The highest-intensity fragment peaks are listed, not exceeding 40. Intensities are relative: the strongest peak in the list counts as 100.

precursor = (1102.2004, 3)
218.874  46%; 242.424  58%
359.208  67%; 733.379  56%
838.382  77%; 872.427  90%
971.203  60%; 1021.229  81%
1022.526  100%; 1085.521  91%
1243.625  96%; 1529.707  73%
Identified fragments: y3 +PSR = 359.208, y9 = 872.427, y11 +NV = 1085.521, y13 +GT = 1243.625, y16 +TGQ = 1529.707, b9 = 1022.526, b13^2+ = 733.379, y17-NH3^2+ = 838.382
Suggested sequence: INLQVHSTEPAFQFYTGQGTNVGAVDGNPSR (0.60)
Neutral mass: 3303.579 Da

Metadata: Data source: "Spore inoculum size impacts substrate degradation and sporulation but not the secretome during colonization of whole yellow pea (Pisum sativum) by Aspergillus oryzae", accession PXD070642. Species listed for the study: Lathyrus oleraceus and Aspergillus oryzae RIB40. Conditions of this sample: material: aqueous extract of colonized pea; time: 7 days; medium: whole yellow pea (solid-state fermentation). Cleaved with trypsin. Data acquired on Orbitrap Exploris 480.